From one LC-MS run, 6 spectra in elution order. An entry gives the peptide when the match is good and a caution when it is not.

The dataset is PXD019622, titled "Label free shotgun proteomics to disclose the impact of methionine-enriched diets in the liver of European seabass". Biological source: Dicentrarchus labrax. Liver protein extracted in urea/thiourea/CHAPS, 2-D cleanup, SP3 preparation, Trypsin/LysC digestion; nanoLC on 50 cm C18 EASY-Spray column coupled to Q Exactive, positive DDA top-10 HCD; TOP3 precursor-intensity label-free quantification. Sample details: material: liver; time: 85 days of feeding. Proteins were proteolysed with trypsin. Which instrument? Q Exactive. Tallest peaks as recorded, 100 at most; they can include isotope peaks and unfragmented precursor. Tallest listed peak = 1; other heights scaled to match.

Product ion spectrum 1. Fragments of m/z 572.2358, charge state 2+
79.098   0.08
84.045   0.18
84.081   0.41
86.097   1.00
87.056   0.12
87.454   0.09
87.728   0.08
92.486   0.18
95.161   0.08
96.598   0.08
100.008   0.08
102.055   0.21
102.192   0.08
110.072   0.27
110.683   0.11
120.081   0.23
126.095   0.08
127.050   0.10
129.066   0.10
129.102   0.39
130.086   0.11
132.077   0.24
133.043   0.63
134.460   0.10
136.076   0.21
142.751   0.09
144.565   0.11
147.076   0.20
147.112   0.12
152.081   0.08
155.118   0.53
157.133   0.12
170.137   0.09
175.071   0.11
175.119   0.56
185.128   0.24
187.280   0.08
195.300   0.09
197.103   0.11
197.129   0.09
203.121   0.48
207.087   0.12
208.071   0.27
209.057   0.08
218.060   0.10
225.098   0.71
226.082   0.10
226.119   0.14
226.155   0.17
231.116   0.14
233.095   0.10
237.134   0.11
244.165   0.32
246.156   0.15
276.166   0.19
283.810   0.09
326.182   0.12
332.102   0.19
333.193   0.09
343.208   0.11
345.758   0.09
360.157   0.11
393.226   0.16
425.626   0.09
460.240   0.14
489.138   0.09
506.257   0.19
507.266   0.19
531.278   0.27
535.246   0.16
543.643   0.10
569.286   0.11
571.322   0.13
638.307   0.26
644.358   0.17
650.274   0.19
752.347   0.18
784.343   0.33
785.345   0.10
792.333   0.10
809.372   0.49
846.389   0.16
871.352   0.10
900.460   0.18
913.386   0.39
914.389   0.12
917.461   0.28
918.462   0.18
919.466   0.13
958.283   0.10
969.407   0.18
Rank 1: SSC[+57.0215]GNMNFAR (confidence 99%)
Peaks accounted for: 133.043 (imm. C(cam)) | 175.119 (y1) | 809.372 (y7) | 638.307 (y5) | 120.081 (imm. F) | 147.076 (a2) | 507.266 (y4) | 752.347 (y6) | 969.407 (y8) | 393.226 (y3) | 246.156 (y2) | 87.056 (imm. N) | 175.071 (b2) | 489.138 (b5-NH3)

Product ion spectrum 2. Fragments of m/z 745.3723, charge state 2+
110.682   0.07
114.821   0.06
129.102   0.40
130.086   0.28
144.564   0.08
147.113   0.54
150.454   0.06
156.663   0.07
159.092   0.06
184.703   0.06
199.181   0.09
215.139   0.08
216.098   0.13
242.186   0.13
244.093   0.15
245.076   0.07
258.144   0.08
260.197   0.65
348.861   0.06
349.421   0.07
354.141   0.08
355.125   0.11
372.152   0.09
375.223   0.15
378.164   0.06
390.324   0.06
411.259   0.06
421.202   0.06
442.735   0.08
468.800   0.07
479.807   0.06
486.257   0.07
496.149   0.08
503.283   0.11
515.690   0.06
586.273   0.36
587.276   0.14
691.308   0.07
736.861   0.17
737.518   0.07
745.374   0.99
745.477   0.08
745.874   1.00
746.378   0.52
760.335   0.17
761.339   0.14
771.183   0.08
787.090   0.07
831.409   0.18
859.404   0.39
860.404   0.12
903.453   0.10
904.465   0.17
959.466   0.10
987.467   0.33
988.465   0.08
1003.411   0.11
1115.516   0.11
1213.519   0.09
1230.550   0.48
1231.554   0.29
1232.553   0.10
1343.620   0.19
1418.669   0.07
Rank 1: RAWGDSSVQQDLK (confidence 99%)
Peaks accounted for: 745.874 (precursor++ M+1) | 745.374 (precursor++) | 260.197 (y2) | 147.113 (y1) | 746.378 (precursor++ M+2) | 1230.550 (b11) | 129.102 (y1-H2O) | 859.404 (b8) | 586.273 (b5) | 987.467 (b9) | 1231.554 (b11 M+1) | 130.086 (y1-NH3) | 1343.620 (b12) | 831.409 (a8) | 736.861 (precursor-NH3++) | 904.465 (y8) | 760.335 (b7) | 375.223 (y3) | 244.093 (int. QD) | 761.339 (b7 M+1) | 587.276 (b5 M+1) | 242.186 (y2-H2O) | 216.098 (int. QD-CO) | 860.404 (b8 M+1) | 503.283 (y4) | 1115.516 (b10) | 959.466 (a9) | 1232.553 (b11 M+2) | 1213.519 (b11-NH3) | 372.152 (int. QQD) | 988.465 (b9 M+1) | 486.257 (y4-NH3) | 159.092 (imm. W) | 421.202 (b8-H2O++)

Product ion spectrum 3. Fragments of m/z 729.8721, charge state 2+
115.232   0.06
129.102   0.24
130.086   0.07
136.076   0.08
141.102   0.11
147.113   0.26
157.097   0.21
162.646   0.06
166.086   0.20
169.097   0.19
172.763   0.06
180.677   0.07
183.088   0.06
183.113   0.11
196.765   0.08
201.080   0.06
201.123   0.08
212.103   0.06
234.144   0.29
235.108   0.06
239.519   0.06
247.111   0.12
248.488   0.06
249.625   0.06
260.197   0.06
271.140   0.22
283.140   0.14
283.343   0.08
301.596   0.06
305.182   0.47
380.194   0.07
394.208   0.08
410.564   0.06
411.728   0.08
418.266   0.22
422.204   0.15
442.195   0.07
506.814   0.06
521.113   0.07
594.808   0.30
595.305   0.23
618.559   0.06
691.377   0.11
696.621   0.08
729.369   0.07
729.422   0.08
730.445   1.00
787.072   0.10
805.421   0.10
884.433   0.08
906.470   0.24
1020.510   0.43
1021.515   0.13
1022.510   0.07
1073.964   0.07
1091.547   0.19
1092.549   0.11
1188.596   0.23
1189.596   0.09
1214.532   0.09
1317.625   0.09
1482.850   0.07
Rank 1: VGNPANTNC[+57.0215]LIASK (confidence 99%)
Peaks accounted for: 305.182 (y3) | 1020.510 (y9) | 594.808 (y11++) | 234.144 (y2) | 147.113 (y1) | 906.470 (y8) | 129.102 (a2) | 1188.596 (y11) | 595.305 (y11++ M+1) | 418.266 (y4) | 271.140 (b3) | 157.097 (b2) | 1091.547 (y10) | 169.097 (int. PA) | 422.204 (b5-NH3) | 283.140 (int. NPA) | 1021.515 (y9 M+1) | 1092.549 (y10 M+1) | 141.102 (int. PA-CO) | 691.377 (y6) | 805.421 (y7) | 1189.596 (y11 M+1) | 394.208 (y7-H2O++) | 1022.510 (y9 M+2) | 130.086 (y1-NH3) | 212.103 (int. NP)

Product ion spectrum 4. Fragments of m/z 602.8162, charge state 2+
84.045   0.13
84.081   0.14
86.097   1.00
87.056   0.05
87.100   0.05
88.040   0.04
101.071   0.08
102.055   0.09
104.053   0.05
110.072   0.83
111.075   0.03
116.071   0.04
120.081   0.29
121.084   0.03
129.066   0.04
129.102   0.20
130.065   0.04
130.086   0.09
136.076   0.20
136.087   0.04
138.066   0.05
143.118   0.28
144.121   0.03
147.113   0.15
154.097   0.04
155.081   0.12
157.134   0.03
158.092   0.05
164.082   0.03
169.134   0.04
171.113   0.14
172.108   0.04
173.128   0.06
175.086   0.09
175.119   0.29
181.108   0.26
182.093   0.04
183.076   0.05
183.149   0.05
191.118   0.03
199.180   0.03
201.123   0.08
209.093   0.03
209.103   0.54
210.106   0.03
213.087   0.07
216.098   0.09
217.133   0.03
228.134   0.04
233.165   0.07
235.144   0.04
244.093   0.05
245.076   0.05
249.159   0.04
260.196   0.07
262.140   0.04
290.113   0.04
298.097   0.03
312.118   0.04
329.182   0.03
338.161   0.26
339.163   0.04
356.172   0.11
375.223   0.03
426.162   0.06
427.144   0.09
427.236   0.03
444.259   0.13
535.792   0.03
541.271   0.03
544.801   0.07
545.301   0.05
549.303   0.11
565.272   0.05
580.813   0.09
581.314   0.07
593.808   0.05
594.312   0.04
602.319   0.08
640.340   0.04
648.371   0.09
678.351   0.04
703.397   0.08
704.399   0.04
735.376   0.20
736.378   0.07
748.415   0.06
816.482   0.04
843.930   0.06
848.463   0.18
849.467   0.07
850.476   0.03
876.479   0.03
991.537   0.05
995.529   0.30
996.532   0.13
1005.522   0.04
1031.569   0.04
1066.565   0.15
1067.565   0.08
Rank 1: HAFIGLGFADR with an M+1 precursor (confidence 99%)
Peaks accounted for: 86.097 (imm. L/I) | 110.072 (imm. H) | 209.103 (b2) | 995.529 (y9) | 175.119 (y1) | 120.081 (imm. F) | 143.118 (int. IG-CO) | 181.108 (a2) | 338.161 (b3-H2O) | 735.376 (y7) | 848.463 (y8) | 1066.565 (y10) | 171.113 (int. IG) | 996.532 (y9 M+1) | 356.172 (b3) | 1067.565 (y10 M+1) | 602.319 (precursor++) | 736.378 (y7 M+1) | 849.467 (y8 M+1) | 158.092 (y1-NH3) | 593.808 (precursor-NH3++) | 565.272 (y5) | 87.100 (imm. L/I M+1) | 339.163 (b3-H2O M+1) | 88.040 (imm. D) | 678.351 (y6) | 228.134 (int. GLG) | 594.312 (precursor-NH3++ M+1) | 144.121 (int. IG-CO M+1) | 210.106 (b2 M+1) | 111.075 (imm. H M+1) | 121.084 (imm. F M+1) | 850.476 (y8 M+2)

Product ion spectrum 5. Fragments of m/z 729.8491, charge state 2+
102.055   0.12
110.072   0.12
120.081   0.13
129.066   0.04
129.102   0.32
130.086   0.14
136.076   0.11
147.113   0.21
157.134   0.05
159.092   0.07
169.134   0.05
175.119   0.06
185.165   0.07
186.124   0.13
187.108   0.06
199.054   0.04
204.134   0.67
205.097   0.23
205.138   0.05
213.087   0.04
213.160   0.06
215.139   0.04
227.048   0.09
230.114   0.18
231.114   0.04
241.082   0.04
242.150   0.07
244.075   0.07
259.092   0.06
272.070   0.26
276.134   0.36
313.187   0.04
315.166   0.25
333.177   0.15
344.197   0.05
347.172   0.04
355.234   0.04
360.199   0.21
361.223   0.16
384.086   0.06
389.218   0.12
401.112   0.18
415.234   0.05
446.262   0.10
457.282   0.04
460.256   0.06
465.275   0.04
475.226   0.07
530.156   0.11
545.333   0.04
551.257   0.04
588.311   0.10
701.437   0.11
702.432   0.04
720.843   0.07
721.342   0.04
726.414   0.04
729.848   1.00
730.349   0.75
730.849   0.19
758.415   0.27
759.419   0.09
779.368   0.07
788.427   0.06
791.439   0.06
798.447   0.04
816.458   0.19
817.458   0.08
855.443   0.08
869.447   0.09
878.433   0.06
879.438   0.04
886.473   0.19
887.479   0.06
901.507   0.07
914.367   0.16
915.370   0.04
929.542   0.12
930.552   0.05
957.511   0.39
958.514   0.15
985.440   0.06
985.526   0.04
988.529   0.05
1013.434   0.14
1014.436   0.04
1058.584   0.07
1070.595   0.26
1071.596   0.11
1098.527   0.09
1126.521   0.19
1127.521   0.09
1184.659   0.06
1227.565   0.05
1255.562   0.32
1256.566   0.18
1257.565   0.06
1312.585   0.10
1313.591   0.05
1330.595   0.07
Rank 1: C[+57.0215]Q[-17.0265]EEIDRVLEGK (confidence 75%)
Peaks accounted for: 729.848 (precursor++) | 730.349 (precursor++ M+1) | 204.134 (y2) | 129.102 (y1-H2O) | 1255.562 (b10) | 272.070 (b2) | 315.166 (y3-H2O) | 147.113 (y1) | 816.458 (y7) | 1126.521 (b9) | 730.849 (precursor++ M+2) | 1256.566 (b10 M+1) | 401.112 (b3) | 914.367 (b7) | 333.177 (y3) | 1013.434 (b8) | 130.086 (y1-NH3) | 186.124 (y2-H2O) | 929.542 (y8) | 102.055 (imm. E) | 701.437 (y6) | 530.156 (b4) | 446.262 (y4) | 1312.585 (b11) | 1098.527 (a9) | 1127.521 (b9 M+1) | 817.458 (y7 M+1) | 244.075 (a2) | 1058.584 (y9) | 720.843 (precursor-H2O++) | 384.086 (b3-NH3) | 1257.565 (b10 M+2) | 187.108 (y2-NH3) | 985.440 (a8) | 1313.591 (b11 M+1) | 1227.565 (a10) | 930.552 (y8 M+1) | 205.138 (y2 M+1) | 721.342 (precursor-H2O++ M+1) | 545.333 (y5) | 915.370 (b7 M+1) | 465.275 (y8++) | 1014.436 (b8 M+1) | 798.447 (y7-H2O)

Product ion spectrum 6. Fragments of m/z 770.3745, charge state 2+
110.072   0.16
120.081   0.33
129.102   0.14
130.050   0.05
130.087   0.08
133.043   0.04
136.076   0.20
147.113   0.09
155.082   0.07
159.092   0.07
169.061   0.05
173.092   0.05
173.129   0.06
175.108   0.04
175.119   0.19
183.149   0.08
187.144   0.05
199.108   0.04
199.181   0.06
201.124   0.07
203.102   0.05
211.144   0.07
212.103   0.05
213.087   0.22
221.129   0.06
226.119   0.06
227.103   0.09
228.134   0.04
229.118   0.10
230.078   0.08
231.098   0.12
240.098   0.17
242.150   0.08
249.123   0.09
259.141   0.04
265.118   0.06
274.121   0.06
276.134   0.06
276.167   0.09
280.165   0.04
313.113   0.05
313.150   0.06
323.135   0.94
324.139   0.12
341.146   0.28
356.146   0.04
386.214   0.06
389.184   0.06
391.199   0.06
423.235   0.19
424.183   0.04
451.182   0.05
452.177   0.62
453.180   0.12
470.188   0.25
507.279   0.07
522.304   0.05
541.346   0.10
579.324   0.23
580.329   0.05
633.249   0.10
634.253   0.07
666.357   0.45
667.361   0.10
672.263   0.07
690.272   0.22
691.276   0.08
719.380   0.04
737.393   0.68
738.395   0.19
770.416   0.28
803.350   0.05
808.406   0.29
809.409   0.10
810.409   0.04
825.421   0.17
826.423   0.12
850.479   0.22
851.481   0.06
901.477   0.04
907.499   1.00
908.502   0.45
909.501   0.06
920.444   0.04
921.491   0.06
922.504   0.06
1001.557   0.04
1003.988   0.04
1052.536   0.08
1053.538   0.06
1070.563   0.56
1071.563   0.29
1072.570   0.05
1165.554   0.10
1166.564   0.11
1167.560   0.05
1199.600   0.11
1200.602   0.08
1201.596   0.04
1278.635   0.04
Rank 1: AN[-17.0265]ATEYGLASGVFTR (confidence 75%)
Peaks accounted for: 907.499 (y9) | 323.135 (b4-H2O) | 737.393 (y7) | 452.177 (b5-H2O) | 1070.563 (y10) | 908.502 (y9 M+1) | 666.357 (y6) | 120.081 (imm. F) | 1071.563 (y10 M+1) | 341.146 (b4) | 470.188 (b5) | 579.324 (y5) | 690.272 (b7) | 213.087 (int. TE-H2O) | 850.479 (y8) | 136.076 (imm. Y) | 175.119 (y1) | 738.395 (y7 M+1) | 423.235 (y3) | 240.098 (b3) | 231.098 (int. TE) | 324.139 (b4-H2O M+1) | 453.180 (b5-H2O M+1) | 1199.600 (y11) | 667.361 (y6 M+1) | 633.249 (b6) | 249.123 (int. FT) | 276.167 (y2) | 242.150 (int. GLA) | 1200.602 (y11 M+1) | 691.276 (b7 M+1) | 155.082 (int. AT-H2O) | 672.263 (b7-H2O) | 634.253 (b6 M+1) | 221.129 (int. FT-CO) | 313.150 (a4) | 909.501 (y9 M+2) | 391.199 (int. SGVF) | 851.481 (y8 M+1) | 803.350 (b8) | 169.061 (b2) | 173.092 (int. AT) | 522.304 (y4) | 1072.570 (y10 M+2) | 212.103 (a3) | 203.102 (int. TE-CO) | 451.182 (int. TEYG) | 580.329 (y5 M+1) | 1201.596 (y11 M+2) | 259.141 (y2-NH3) | 719.380 (y7-H2O)